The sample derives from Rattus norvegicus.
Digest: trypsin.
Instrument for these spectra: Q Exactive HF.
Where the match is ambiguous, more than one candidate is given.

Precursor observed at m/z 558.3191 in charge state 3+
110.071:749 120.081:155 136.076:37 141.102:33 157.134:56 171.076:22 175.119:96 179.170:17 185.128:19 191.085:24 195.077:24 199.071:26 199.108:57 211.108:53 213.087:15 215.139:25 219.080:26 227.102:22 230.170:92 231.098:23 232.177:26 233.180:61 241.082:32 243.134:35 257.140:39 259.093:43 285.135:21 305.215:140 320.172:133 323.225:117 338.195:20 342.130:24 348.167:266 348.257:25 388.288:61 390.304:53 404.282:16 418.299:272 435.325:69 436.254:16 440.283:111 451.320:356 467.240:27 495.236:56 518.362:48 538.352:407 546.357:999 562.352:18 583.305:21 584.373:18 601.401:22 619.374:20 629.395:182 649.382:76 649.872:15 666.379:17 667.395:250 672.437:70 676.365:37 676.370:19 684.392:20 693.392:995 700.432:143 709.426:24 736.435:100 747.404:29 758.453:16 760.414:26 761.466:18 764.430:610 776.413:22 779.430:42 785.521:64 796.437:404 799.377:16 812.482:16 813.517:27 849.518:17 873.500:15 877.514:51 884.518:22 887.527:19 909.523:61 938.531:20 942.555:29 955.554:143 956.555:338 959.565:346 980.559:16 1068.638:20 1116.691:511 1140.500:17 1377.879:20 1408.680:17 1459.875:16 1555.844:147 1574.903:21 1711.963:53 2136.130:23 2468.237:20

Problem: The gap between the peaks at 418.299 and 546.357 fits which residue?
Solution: They sit 128.058 apart, and that matches glutamine (Q) (residue mass 128.059).

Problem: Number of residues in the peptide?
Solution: Its length is 9 residues.

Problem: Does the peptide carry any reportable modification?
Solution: Yes. Mods: a TMTpro tag on the N-terminus, oxidation on M3 and a TMTpro tag on K9.

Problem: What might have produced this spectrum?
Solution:
1) [TMTpro]-LQM[Oxidation]AIEESK[TMTpro] (almost certain)

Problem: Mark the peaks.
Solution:
m/z 157.13: AI-CO internal
m/z 185.13: AI internal
m/z 191.09: M[Oxidation]A-CO internal
m/z 215.14: IE-CO internal
m/z 219.08: M[Oxidation]A internal
m/z 231.10: EE-CO internal
m/z 241.08: EE-H2O internal
m/z 243.13: IE internal
m/z 259.09: EE internal
m/z 305.22: whole tag
m/z 390.30: a1
m/z 418.30: b1
m/z 451.32: y1
m/z 518.36: a2
m/z 538.35: y2
m/z 546.36: b2
m/z 629.40: b3-CH4SO
m/z 649.38: y3-H2O
m/z 667.40: y3
m/z 676.37: b3-NH3
m/z 693.39: b3
m/z 700.43: b4-CH4SO
m/z 736.44: a4
m/z 747.40: b4-NH3
m/z 764.43: b4
m/z 796.44: y4
m/z 813.52: b5-CH4SO
m/z 849.52: a5
m/z 877.51: b5
m/z 909.52: y5
m/z 942.56: b6-CH4SO
m/z 980.56: y6

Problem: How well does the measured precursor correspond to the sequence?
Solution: Referenced to the computed m/z of 558.3194, the error is -0.5 ppm.

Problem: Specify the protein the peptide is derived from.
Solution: Epsin-1 (Epn1, O88339), residues 238 to 246.

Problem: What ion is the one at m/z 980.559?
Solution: m/z 980.559, ion y6, the last 6 residues (AIEESK), charge 1+.